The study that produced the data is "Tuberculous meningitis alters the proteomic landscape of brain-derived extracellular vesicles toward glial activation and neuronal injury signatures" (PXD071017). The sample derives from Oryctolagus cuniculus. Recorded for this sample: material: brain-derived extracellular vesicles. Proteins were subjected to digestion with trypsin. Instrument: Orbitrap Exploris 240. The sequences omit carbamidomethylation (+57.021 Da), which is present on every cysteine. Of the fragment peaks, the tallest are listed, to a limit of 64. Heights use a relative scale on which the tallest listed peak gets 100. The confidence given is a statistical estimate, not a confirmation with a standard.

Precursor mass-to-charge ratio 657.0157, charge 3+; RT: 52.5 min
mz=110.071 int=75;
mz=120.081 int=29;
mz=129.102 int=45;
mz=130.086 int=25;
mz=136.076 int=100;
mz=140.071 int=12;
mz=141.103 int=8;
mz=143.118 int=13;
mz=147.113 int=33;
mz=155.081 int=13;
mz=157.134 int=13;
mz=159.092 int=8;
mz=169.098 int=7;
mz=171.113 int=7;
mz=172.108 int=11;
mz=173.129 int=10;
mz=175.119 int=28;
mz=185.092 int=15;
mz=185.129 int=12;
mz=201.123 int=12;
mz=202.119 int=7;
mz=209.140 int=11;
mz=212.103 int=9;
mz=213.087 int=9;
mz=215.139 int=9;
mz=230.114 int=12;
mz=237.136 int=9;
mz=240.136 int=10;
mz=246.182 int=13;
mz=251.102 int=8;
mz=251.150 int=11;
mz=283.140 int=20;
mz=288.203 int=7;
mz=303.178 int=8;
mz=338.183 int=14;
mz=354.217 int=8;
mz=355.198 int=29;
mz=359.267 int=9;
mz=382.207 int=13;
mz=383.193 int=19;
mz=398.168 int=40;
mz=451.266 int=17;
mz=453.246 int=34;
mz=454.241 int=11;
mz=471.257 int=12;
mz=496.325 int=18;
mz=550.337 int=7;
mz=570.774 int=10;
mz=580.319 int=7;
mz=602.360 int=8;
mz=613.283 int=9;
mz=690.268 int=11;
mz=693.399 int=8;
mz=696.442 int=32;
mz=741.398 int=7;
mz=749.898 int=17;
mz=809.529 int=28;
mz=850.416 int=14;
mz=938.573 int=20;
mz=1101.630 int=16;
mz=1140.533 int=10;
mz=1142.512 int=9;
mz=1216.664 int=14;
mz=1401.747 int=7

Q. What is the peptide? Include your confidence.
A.
* QTGLAPGQDYEISLHIVK, very high, 99%

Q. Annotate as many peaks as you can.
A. 136.076 -> imm(Y), 110.071 -> imm(H), 129.102 -> y1-18, 398.168 -> int PGQD, 453.246 -> b5-18, 147.113 -> y1, 696.442 -> y6, 809.529 -> y7, 130.086 -> y1-17, 283.140 -> int PGQ, 938.573 -> y8, 383.193 -> b4-17, 496.325 -> y4, 749.898 -> y13^2, 451.266 -> int ISLH, 1101.630 -> y9, 850.416 -> b9-18, 338.183 -> int SLH, 1216.664 -> y10, 157.134 -> int LA-28, 143.118 -> int GL-28, 155.081 -> int PG, 382.207 -> b4-18, 246.182 -> y2, 471.257 -> b5, 201.123 -> int IS, 185.129 -> int LA, 230.114 -> b2, 251.150 -> int LH, 173.129 -> int IS-28, 212.103 -> b2-18, 1142.512 -> b11-18, 213.087 -> b2-17, 359.267 -> y3, 141.103 -> int AP-28, 169.098 -> int AP, 1401.747 -> y12, 202.119 -> a2, 171.113 -> int GL

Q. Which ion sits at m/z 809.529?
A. m/z 809.529: y7, the last 7 residues (ISLHIVK), charge 1+.